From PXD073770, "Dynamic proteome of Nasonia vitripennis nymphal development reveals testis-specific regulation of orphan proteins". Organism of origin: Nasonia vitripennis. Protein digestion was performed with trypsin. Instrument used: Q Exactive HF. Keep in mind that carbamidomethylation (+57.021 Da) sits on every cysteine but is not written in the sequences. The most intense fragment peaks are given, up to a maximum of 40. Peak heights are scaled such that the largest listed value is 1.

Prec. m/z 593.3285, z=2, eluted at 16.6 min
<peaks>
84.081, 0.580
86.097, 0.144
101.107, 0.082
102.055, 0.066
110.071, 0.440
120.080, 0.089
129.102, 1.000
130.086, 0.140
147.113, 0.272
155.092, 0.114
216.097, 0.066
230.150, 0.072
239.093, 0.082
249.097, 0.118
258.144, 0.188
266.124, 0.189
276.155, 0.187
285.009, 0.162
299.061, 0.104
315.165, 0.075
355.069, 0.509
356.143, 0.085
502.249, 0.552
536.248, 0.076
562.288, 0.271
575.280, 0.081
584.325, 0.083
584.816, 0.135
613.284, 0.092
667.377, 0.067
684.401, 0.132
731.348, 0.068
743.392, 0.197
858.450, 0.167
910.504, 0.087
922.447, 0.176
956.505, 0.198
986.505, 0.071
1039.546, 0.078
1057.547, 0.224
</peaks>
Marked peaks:
147.113 → y1 +K
276.155 → y2 +E
502.249 → y4 +PE
743.392 → y6 +LQ
956.505 → y8 +NV
1057.547 → y9 +T
230.150 → b2 +KT
684.401 → b6
910.504 → b8 +PE
1039.546 → b9 +E
129.102 → y1-H2O
130.086 → y1-NH3
258.144 → y2-H2O
613.284 → y5-NH3
667.377 → b6-NH3
101.107 → a1
584.325 → precursor-H2O^2+
584.816 → precursor-NH3^2+
315.165 → int(TNV)
356.143 → int(PEE)
84.081 → imm K-NH3
86.097 → imm L/I
102.055 → imm E
ID: KTNVLQPEEK
Estimated confidence: near certain, 99%
Mods: none; Elemental formula: C51H88N14O18; Share of listed intensity explained: 63%; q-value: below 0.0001; Protein: AAA+ ATPase domain-containing protein (A0A7M7G7F1); Location: 542-551; Species: Nasonia vitripennis